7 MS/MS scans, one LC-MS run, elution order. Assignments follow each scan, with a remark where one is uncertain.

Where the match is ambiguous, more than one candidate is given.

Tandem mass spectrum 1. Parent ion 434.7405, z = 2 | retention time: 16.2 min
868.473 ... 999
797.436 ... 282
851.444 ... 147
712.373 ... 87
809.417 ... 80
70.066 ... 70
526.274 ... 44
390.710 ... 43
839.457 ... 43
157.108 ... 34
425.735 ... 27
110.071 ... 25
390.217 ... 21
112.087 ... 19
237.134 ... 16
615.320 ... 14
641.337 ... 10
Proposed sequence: RPSAGGPRA [90%]
Fragment matches:
- 70.07: Imm-P
- 112.09: Imm-R-NH3
- 237.13: b2-NH3
- 390.22: b8++
- 425.74: p-H2O++
- 526.27: b6
- 615.32: y7
- 712.37: y8
- 868.47: p

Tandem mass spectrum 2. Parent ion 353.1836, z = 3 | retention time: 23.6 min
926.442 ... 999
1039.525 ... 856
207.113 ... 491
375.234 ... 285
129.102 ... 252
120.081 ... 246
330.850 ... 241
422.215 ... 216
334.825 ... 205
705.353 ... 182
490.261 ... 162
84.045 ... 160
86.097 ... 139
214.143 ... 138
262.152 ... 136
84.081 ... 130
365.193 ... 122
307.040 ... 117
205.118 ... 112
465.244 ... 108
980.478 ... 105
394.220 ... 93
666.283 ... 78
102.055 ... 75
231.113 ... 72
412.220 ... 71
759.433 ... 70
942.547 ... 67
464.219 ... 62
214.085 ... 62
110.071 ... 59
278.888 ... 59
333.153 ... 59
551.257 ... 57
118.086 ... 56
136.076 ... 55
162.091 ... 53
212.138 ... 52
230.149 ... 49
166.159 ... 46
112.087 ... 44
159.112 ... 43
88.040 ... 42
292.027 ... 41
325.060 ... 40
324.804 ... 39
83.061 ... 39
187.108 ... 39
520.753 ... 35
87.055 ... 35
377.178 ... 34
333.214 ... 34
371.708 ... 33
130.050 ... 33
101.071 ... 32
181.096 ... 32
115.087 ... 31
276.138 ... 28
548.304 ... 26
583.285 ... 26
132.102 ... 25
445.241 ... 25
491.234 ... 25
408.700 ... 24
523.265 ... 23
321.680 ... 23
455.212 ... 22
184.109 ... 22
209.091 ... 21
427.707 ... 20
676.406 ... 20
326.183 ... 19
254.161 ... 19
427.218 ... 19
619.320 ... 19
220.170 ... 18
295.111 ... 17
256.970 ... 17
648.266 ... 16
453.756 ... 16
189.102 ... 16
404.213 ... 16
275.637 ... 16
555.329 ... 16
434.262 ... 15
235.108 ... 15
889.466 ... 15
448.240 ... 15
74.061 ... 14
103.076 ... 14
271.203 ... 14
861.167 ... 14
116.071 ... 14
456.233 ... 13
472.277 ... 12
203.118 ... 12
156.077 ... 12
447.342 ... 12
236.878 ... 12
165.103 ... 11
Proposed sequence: SFM(+15.99)KNTKSV [90%]
Fragment matches:
- 74.06: Imm-T
- 84.08: Imm-K-NH3
- 87.06: Imm-N
- 118.09: y1
- 120.08: Imm-F
- 187.11: y2-H2O
- 205.12: y2
- 207.11: a2
- 235.11: b2
- 333.21: y3
- 412.22: y7++
- 427.22: b7++
- 434.26: y4
- 548.30: y5
- 676.41: y6
- 759.43: y7-CH4SO

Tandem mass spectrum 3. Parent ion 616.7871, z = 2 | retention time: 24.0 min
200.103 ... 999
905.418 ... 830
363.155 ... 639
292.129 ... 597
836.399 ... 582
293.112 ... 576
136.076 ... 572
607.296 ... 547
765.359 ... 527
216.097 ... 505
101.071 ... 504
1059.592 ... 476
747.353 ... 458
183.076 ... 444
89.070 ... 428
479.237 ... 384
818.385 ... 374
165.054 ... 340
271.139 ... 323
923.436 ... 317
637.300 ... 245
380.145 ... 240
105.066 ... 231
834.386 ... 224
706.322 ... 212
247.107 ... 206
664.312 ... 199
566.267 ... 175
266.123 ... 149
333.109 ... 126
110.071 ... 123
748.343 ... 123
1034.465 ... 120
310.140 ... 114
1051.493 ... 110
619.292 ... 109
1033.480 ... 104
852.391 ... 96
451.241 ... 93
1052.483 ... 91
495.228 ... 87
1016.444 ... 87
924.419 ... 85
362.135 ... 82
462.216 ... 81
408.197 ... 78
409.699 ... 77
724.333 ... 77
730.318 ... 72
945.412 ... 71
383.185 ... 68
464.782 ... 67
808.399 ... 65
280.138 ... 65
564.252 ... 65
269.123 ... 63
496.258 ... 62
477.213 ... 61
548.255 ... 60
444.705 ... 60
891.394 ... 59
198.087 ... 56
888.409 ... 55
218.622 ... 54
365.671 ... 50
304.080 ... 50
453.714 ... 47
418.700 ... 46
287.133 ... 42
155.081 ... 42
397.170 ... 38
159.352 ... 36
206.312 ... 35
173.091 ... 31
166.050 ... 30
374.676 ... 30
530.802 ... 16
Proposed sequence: AQAAHQGTASQY [99%]
Fragment matches:
- 101.07: Imm-Q
- 110.07: Imm-H
- 136.08: Imm-Y
- 155.08: internal TA-H2O
- 173.09: internal TA
- 183.08: b2-NH3
- 198.09: internal SQ-H2O
- 200.10: b2
- 216.10: internal SQ
- 266.12: internal HQ
- 269.12: internal QGT-H2O
- 271.14: b3
- 280.14: internal AAH
- 287.13: internal QGT
- 292.13: y2-H2O
- 293.11: y2-NH3
- 310.14: y2
- 374.68: b8-NH3++
- 380.15: y3-NH3
- 383.19: b8++
- 397.17: y3
- 408.20: internal QAAH
- 409.70: b9-H2O++
- 418.70: b9++
- 451.24: a5
- 453.71: b10-NH3++
- 462.22: b10++
- 479.24: b5
- 607.30: b6
- 664.31: b7
- 747.35: b8-H2O
- 748.34: b8-NH3
- 765.36: b8
- 818.39: b9-H2O
- 836.40: b9
- 891.39: y8
- 905.42: b10-H2O
- 923.44: b10
- 945.41: y9-NH3
- 1016.44: y10-NH3
- 1033.48: y10
- 1034.47: b11-NH3
- 1051.49: b11

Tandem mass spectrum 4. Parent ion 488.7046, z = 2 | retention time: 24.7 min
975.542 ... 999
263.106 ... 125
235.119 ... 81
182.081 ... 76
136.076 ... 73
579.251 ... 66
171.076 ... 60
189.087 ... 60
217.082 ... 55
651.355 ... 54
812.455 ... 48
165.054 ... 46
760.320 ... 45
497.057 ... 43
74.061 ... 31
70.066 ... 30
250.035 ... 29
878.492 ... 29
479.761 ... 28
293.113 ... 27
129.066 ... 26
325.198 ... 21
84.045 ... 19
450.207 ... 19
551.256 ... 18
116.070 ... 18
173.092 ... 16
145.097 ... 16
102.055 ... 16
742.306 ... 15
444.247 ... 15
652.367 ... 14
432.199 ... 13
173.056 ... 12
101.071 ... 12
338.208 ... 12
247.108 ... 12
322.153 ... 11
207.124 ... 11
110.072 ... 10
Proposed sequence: TDPHSQEY [80%]
Fragment matches:
- 70.07: Imm-P
- 74.06: a1
- 84.05: Imm-E-H2O
- 101.07: Imm-Q
- 102.06: Imm-E
- 110.07: Imm-H
- 136.08: Imm-Y
- 182.08: y1
- 189.09: a2
- 217.08: b2
- 293.11: y2-H2O
- 742.31: y6-H2O
- 760.32: y6

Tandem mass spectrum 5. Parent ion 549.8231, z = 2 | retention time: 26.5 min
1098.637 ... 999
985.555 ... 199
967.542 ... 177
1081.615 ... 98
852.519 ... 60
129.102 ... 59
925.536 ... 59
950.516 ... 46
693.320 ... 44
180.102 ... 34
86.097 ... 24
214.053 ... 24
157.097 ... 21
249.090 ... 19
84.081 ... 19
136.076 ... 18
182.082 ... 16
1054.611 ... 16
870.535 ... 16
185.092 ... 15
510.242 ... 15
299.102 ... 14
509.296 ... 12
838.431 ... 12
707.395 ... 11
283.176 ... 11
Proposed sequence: RVRNPTKDL [90%]
Fragment matches:
- 84.08: Imm-K-NH3
- 86.10: Imm-L/I
- 509.30: b4-NH3
- 707.40: b6-NH3
- 852.52: b7
- 950.52: b8-NH3
- 967.54: b8
- 1098.64: p

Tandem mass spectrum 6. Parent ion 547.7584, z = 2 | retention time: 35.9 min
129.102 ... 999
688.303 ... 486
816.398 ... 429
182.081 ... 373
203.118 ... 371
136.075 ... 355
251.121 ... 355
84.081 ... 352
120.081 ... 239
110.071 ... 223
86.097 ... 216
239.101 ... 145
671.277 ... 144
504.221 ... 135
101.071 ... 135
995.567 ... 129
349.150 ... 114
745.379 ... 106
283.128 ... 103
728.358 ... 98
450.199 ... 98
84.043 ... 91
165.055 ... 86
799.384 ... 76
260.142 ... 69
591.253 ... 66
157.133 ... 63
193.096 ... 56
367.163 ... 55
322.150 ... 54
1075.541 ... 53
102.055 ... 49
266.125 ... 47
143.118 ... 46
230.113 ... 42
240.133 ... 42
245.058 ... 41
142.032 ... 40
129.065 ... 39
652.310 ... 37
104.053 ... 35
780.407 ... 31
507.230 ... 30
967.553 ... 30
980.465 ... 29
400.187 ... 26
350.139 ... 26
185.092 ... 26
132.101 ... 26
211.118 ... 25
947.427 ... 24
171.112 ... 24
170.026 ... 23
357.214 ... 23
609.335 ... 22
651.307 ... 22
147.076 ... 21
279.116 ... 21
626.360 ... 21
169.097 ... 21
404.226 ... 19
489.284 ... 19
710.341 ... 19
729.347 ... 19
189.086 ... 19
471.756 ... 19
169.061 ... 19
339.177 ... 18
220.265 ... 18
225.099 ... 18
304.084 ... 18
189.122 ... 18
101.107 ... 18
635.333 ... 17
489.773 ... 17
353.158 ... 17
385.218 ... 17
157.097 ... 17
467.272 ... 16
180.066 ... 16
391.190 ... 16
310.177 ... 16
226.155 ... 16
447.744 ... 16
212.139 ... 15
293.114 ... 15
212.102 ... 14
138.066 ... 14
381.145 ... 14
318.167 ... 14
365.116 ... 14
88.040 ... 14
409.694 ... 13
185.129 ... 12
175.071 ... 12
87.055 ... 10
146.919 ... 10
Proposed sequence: FMKPSHQGY [99%]
Fragment matches:
- 84.08: Imm-K-NH3
- 101.07: Imm-Q
- 101.11: Imm-K
- 104.05: Imm-M
- 110.07: Imm-H
- 120.08: Imm-F
- 136.08: Imm-Y
- 157.10: internal PS-CO
- 182.08: y1
- 185.09: internal PS
- 225.10: internal SH
- 226.16: internal KP
- 239.10: y2
- 251.12: a2
- 260.14: internal MK
- 266.13: internal HQ
- 279.12: b2
- 322.15: internal PSH
- 349.15: y3-H2O
- 350.14: y3-NH3
- 353.16: internal SHQ
- 367.16: y3
- 400.19: y7-NH3++
- 504.22: y4
- 507.23: internal PSHQG
- 591.25: y5
- 671.28: y6-NH3
- 688.30: y6
- 710.34: b6-H2O
- 728.36: b6
- 799.38: y7-NH3
- 816.40: y7
- 947.43: y8

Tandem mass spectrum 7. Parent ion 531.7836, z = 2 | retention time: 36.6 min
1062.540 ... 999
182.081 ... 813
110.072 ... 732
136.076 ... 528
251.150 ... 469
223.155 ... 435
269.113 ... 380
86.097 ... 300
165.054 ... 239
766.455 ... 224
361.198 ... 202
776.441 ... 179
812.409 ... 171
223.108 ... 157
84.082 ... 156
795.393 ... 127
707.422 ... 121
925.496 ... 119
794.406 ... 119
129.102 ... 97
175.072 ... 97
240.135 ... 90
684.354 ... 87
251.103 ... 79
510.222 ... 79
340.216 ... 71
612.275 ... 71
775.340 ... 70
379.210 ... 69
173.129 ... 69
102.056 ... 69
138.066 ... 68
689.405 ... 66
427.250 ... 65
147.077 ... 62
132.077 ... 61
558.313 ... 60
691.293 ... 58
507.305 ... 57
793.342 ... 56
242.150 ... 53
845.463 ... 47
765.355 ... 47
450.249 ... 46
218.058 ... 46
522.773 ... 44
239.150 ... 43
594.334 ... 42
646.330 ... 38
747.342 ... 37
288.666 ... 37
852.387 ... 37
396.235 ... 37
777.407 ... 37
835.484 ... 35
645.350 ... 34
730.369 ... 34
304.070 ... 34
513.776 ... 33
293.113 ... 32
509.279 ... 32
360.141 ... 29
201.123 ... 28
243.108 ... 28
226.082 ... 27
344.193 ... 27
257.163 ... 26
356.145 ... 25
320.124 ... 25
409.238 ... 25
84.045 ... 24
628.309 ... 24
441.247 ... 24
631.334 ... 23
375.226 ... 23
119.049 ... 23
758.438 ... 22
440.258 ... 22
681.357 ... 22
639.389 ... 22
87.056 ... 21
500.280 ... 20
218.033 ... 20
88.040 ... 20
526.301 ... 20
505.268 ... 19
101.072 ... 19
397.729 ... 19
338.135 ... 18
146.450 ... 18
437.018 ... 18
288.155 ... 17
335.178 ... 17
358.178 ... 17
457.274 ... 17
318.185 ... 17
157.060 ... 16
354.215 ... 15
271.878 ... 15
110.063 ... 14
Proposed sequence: HLQKSLSSY [99%]
Fragment matches:
- 84.05: Imm-Q-NH3
- 84.08: Imm-K-NH3
- 86.10: Imm-L/I
- 101.07: Imm-Q
- 110.07: Imm-H
- 136.08: Imm-Y
- 147.08: internal SS-CO
- 157.06: internal SS-H2O
- 173.13: internal SL-CO
- 175.07: internal SS
- 182.08: y1
- 201.12: internal SL
- 223.16: a2
- 242.15: internal LQ
- 251.10: y2-H2O
- 251.15: b2
- 257.16: internal QK
- 269.11: y2
- 288.16: internal SLS
- 288.67: b5-H2O++
- 338.14: y3-H2O
- 344.19: internal QKS
- 354.22: b6++
- 356.15: y3
- 361.20: b3-H2O
- 379.21: b3
- 397.73: b7++
- 441.25: b8++
- 457.27: internal LQKS
- 507.31: b4
- 522.77: p-H2O++
- 594.33: b5
- 684.35: y6
- 689.41: b6-H2O
- 707.42: b6
- 776.44: b7-H2O
- 794.41: y7-H2O
- 795.39: y7-NH3
- 812.41: y7
- 925.50: y8

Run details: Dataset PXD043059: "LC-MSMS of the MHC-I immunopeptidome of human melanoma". Species of origin: Homo sapiens. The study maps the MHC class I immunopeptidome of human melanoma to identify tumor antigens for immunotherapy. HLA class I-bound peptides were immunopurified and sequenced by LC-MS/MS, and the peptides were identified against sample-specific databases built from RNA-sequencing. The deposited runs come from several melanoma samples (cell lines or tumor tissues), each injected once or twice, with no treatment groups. Experimental condition: extract: MHC class I immunoprecipitated peptides. The spectra come from peptides that were not subjected to protease digestion. Data were collected on orbitrap.